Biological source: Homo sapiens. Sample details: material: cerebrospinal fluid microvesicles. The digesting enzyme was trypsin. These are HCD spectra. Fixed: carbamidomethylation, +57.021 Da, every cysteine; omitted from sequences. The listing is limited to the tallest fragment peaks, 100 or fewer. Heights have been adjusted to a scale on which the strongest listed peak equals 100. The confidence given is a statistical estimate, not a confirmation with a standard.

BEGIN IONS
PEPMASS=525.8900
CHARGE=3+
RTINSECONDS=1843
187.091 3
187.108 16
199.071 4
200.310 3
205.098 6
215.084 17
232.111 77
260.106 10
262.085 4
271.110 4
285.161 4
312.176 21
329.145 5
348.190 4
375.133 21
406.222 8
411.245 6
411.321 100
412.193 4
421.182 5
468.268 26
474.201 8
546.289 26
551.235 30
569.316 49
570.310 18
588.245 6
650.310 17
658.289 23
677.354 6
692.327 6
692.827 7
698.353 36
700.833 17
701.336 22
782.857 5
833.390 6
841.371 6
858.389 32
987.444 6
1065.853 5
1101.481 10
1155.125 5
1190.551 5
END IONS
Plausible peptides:
  CVDVNECETGVHR as its M+1 isotope | 90%
PTMs: only the fixed ones
Theoretical neutral mass: 1573.6613 Da
Matched intensity: 53%
Species: Homo sapiens
Order not shown by the fragments: C1-V2, H12-R13
Assignments:
mz,ion
312.176,y_2
411.245,y_3
468.268,y_4
569.316,y_5
285.161,y_5(2+)
698.353,y_6
858.389,y_7
1101.481,y_9
551.235,y_9(2+)
658.289,y_11(2+)
260.106,b_2
375.133,b_3
474.201,b_4
588.245,b_5
421.182,y_7-17(2+)
232.111,a_2
329.145,internal DVN